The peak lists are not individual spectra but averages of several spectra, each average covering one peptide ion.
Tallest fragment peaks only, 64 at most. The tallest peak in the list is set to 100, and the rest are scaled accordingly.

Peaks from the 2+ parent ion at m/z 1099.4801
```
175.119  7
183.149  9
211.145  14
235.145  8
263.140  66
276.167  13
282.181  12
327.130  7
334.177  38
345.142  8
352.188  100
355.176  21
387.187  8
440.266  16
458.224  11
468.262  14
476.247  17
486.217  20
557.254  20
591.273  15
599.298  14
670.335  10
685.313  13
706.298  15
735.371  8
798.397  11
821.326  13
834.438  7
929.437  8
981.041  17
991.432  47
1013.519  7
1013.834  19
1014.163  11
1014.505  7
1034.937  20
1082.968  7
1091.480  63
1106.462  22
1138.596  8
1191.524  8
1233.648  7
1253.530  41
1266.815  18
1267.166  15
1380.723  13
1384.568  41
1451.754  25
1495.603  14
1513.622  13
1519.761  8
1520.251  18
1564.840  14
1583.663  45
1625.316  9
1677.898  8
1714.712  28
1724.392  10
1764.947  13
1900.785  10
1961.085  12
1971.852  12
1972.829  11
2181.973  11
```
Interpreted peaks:
y1 175.119
y2 276.167
y4 476.247
y5 591.273
y6 706.298
y7 821.326
y9 991.432
y10 1106.462
y11 1253.530
y12 1384.568
y14 1583.663
b2 211.145
b3 282.181
b4 468.262
y13-NH3 1495.603
a2 183.149
a4 440.266
int. PAW 355.176
Likeliest peptide: IPAWM(+15.99)AQMFDGLDDDAETR
Confidence: 90%
PTMs: oxidation on M5; Chemical formula: C94H140N24O33S2; From protein: 5,10-methylenetetrahydrofolate reductase (metF, P0AEZ1)

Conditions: The origin of the sample is Escherichia coli. The peptide ions were fragmented by HCD.